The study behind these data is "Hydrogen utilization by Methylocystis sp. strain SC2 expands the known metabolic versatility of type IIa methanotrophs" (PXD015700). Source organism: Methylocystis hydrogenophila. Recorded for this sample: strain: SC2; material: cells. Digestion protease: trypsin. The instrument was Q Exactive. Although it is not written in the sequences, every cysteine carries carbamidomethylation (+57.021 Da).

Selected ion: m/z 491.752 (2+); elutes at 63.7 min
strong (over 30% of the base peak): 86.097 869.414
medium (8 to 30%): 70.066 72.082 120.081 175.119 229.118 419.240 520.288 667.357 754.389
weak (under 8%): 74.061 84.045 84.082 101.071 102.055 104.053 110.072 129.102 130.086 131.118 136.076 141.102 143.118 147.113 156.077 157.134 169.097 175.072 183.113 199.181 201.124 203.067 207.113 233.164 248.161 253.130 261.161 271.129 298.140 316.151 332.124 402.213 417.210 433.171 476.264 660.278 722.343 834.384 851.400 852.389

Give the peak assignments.
y1 = 175.119, y3 = 419.240, y4 = 520.288, y5 = 667.357, y6 = 754.389, y7 = 869.414, b2 = 229.118, b3 = 316.151, y3-NH3 = 402.213, y7-H2O = 851.400, y7-NH3 = 852.389, b3-H2O = 298.140, a2 = 201.124, int. N(deam)S-CO = 175.072, int. N(deam)S = 203.067, Imm-P = 70.066, Imm-T = 74.061, Imm-L/I = 86.097, Imm-F = 120.081

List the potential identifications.
LN(deam)SFTPFR (near certain, 99%)

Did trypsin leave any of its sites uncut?
Count: 0.

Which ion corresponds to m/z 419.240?
m/z 419.240 is y3: the last 3 residues (PFR), charge 1+.